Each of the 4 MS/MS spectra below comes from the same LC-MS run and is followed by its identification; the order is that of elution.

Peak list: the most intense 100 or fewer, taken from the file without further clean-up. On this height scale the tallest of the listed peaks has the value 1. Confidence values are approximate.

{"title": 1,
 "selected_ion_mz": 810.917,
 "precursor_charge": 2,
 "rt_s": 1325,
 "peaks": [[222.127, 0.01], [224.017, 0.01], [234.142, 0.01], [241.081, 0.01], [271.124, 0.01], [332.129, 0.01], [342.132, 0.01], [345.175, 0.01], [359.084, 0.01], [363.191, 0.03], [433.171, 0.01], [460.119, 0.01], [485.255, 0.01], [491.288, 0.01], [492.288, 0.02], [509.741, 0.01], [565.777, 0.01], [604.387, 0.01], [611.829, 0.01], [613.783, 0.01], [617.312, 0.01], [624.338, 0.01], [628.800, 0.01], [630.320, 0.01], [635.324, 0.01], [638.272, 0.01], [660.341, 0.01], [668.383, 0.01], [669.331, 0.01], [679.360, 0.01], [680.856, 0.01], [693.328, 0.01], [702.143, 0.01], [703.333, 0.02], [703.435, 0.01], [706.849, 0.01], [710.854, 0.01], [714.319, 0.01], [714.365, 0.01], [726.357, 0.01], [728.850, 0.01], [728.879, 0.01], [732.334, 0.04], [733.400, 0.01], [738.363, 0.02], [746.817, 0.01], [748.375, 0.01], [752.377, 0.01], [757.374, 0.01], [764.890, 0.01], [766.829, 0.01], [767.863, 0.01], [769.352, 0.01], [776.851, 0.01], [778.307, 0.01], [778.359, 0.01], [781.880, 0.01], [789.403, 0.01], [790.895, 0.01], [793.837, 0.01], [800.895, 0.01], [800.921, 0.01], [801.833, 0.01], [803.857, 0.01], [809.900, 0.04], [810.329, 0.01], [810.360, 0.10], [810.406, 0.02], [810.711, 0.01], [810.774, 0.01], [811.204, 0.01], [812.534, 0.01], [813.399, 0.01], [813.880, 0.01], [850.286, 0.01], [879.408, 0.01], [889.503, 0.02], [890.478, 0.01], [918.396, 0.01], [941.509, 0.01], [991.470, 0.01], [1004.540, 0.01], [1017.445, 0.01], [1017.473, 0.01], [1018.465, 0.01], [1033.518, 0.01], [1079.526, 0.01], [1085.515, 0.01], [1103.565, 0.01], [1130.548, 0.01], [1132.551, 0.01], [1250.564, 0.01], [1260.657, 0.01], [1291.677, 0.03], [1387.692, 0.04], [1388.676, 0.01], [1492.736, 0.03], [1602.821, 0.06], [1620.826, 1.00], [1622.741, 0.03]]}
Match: TVEMRDGEVIKESK - high, 90%
Matched intensity: 62%
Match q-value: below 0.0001
What each peak is: y2 at 234.14; y3 at 363.19; y4 at 491.29; y6 at 703.44; y8 at 889.50; y9 at 1004.54; y11 at 1291.68; y12^2+ at 710.85; b5 at 617.31; b6 at 732.33; b8 at 918.40; b9 at 1017.47; b10 at 1130.55; b10^2+ at 565.78; b12 at 1387.69; y3-H2O at 345.18; b6-H2O at 714.32; b13-H2O^2+ at 728.85; prec at 1620.83

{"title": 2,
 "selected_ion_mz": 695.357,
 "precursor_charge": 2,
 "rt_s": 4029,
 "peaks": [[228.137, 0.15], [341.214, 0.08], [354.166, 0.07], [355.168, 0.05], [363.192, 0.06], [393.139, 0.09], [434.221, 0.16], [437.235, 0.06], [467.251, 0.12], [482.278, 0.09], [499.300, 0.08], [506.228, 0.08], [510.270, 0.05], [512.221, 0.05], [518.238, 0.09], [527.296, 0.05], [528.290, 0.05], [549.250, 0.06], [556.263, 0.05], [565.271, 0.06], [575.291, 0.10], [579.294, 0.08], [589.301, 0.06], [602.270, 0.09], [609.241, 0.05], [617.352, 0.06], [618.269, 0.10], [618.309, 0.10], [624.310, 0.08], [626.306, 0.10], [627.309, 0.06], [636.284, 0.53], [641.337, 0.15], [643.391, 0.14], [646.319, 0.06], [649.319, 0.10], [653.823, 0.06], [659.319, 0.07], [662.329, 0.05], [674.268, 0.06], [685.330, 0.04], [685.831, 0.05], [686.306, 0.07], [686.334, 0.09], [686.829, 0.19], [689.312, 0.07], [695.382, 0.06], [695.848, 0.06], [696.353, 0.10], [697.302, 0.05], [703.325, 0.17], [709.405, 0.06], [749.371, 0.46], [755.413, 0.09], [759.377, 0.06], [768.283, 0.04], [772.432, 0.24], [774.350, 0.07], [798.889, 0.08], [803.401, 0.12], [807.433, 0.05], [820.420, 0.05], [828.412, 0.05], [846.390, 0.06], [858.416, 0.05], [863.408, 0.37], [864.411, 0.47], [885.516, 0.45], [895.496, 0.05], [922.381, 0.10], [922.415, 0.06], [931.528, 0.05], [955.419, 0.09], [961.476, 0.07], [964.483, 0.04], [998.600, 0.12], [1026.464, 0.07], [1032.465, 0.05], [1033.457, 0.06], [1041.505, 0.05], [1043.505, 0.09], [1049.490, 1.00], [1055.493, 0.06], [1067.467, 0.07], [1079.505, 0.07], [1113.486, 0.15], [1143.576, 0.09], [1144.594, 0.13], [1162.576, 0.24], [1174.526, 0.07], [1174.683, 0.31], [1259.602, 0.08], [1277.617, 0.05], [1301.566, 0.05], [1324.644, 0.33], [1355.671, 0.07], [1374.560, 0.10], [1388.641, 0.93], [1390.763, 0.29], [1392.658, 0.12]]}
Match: LNIWNISDTADK - very high, 99%
Matched intensity: 32%
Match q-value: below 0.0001
What each peak is: y4 at 434.22; y5 at 549.25; y6 at 636.28; y7 at 749.37; y8 at 863.41; y9 at 1049.49; y10 at 1162.58; b2 at 228.14; b3 at 341.21; b4 at 527.30; b5 at 641.34; y6-H2O at 618.27; y8-NH3 at 846.39; y9-NH3 at 1032.47; y11-NH3 at 1259.60; b4-NH3 at 510.27; b5-NH3 at 624.31; a4 at 499.30; prec-H2O^2+ at 686.33; prec-NH3^2+ at 686.83

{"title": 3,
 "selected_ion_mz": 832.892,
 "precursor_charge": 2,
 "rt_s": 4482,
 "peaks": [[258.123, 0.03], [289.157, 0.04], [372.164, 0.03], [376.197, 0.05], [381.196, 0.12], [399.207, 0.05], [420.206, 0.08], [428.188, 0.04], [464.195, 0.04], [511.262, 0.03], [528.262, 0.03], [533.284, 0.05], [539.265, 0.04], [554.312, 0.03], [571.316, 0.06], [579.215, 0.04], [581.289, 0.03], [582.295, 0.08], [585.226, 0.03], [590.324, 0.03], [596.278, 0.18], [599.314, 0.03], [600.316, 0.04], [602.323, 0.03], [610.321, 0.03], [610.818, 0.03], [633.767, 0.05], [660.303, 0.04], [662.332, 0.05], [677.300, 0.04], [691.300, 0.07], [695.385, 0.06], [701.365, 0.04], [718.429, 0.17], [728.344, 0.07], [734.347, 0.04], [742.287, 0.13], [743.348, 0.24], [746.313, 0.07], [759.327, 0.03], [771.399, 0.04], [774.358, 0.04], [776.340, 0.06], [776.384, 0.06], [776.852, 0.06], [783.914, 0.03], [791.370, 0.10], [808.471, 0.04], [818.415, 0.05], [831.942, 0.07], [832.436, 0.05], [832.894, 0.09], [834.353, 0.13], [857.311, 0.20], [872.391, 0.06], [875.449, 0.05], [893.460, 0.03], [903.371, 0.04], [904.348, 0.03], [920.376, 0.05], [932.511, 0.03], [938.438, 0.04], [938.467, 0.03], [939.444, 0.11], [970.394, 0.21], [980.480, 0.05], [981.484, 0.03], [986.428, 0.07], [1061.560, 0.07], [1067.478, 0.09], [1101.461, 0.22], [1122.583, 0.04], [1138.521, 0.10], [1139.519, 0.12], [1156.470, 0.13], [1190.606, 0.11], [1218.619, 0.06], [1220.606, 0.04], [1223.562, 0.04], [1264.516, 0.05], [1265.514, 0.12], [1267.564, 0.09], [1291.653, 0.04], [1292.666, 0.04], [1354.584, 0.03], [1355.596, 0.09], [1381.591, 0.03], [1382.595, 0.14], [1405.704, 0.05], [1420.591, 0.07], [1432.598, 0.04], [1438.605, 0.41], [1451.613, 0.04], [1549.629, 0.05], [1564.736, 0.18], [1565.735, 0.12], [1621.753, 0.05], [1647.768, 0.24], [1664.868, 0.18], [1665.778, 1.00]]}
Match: LLGPQWLDYDC(pam)DR - very high, 99%
Matched intensity: 19%
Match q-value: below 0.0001
What each peak is: y3 at 464.20; y4 at 579.22; y5 at 742.29; y6 at 857.31; y7 at 970.39; y8 at 1156.47; y10 at 1381.59; y10^2+ at 691.30; y11 at 1438.61; y12^2+ at 776.34; b6 at 695.39; b7 at 808.47; y9-H2O^2+ at 633.77; y11-H2O at 1420.59; prec^2+ at 832.89

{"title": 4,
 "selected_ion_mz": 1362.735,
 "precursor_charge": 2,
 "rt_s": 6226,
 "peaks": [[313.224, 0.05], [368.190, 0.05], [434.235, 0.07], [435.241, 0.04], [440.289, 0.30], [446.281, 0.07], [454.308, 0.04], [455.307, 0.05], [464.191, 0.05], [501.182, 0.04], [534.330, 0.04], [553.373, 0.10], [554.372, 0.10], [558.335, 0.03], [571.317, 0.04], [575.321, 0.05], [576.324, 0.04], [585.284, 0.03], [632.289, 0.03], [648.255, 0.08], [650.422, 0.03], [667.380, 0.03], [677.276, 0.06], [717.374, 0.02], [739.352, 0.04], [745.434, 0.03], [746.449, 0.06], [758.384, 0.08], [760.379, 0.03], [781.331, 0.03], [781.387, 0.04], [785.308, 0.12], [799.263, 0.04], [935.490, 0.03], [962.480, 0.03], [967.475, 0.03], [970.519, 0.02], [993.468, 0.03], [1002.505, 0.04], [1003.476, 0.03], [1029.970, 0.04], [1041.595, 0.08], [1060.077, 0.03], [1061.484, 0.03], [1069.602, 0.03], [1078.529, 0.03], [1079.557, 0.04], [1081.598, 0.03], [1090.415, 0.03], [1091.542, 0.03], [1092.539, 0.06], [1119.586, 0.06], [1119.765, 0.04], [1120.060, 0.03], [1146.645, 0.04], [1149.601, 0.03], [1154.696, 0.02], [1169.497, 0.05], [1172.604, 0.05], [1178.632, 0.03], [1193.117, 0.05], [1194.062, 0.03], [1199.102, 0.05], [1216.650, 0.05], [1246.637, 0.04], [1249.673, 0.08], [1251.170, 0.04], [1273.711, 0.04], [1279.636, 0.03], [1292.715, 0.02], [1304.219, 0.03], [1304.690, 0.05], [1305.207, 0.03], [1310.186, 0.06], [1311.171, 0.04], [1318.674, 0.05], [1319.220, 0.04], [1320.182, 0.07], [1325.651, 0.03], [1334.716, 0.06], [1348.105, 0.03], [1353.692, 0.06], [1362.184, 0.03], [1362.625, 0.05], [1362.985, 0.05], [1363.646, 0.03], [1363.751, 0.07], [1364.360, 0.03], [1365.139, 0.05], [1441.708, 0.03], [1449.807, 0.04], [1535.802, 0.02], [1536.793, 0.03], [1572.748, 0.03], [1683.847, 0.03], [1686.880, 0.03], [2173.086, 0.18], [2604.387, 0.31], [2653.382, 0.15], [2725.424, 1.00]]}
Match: NILVIPDLYLNAGGVTVSYFEWLK - high, 90%
Matched intensity: 13%
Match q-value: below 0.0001
What each peak is: y3 at 446.28; y4 at 575.32; y9 at 1172.60; y15 at 1683.85; b4 at 440.29; b5 at 553.37; b6 at 650.42; b9 at 1041.60; b10 at 1154.70; a3 at 313.22

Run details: Organism(s): Homo sapiens. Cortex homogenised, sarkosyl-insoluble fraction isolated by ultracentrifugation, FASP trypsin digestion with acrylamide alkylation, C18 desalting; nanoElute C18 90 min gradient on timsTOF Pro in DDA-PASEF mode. Experimental condition: material: cerebral cortex; clinical group: Alzheimer disease; extract: sarkosyl-insoluble fraction. Peptides were generated by digestion with trypsin. Spectrometer: timsTOF Pro.